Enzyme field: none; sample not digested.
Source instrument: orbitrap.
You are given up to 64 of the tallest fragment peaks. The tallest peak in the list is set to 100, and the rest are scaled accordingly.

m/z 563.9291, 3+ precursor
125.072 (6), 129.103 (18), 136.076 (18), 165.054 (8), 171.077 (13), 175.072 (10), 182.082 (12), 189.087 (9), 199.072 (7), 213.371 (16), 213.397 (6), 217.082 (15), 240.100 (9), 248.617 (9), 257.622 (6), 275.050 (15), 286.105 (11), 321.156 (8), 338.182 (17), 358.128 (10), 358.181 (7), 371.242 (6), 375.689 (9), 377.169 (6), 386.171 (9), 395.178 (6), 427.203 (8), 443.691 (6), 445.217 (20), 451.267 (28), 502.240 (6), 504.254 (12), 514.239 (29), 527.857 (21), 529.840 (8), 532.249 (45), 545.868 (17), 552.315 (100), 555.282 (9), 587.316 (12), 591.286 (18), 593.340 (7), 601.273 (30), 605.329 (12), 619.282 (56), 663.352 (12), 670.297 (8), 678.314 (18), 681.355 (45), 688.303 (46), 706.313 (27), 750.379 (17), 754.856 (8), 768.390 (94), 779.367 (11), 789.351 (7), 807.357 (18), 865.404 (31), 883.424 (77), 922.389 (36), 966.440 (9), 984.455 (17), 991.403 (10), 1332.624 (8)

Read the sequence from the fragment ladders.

The 3+ precursor ion, m/z 563.9291, has neutral mass 1688.765 Da.

y ladder as read from the C-terminus, with water plus a proton (19.018) as the base:
y1 182.082: +163.064 = Y
y2 338.182: +156.100 = R
y3 451.267: +113.085 = L/I
y4 552.315: +101.048 = T
y5 681.355: +129.040 = E
y6 768.390: +87.035 = S
y7 883.424: +115.034 = D
y8 984.455: +101.031 = T
Interval from the last y ion to the full peptide (MH+): 705.32 = an open gap

Stepping through the b ions from the N-terminus, beginning from a proton (1.007):
b? 358.181: +357.174 = an open gap
b? 445.217: +87.036 = S
b? 532.249: +87.032 = S
b? 619.282: +87.033 = S
b? 706.313: +87.031 = S
b? 807.357: +101.044 = T
b? 922.389: +115.032 = D

Combined: {357.174}SSSSTDSETLRY. These steps give only the mass of each gap. L stands for leucine or isoleucine, which have the same mass.

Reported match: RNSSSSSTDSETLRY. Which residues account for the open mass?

RNS accounts for the 357.174 gap (calc. 357.176).
The whole peptide comes to 1688.760 Da, against 1688.765 measured.

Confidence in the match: almost certain, 99%
Identified fragments: {"136.076": "immonium Y", "171.077": "int(ST-H2O)", "175.072": "int(SS)", "182.082": "y1", "189.087": "int(ST)", "199.072": "int(TD-H2O)", "217.082": "int(TD)", "257.622": "b5-H2O++", "321.156": "y2-NH3", "338.182": "y2", "358.181": "b3", "371.242": "int(TLR)", "375.689": "y6-H2O++", "395.178": "b8-H2O++", "427.203": "b4-H2O", "445.217": "b4", "451.267": "y3", "504.254": "a5", "514.239": "b5-H2O", "532.249": "b5", "552.315": "y4", "591.286": "a6", "601.273": "b6-H2O", "619.282": "b6", "663.352": "y5-H2O", "678.314": "a7", "681.355": "y5", "688.303": "b7-H2O", "706.313": "b7", "750.379": "y6-H2O", "754.856": "b14++", "768.390": "y6", "779.367": "a8", "789.351": "b8-H2O", "807.357": "b8", "865.404": "y7-H2O", "883.424": "y7", "922.389": "b9", "984.455": "y8", "991.403": "b10-H2O"}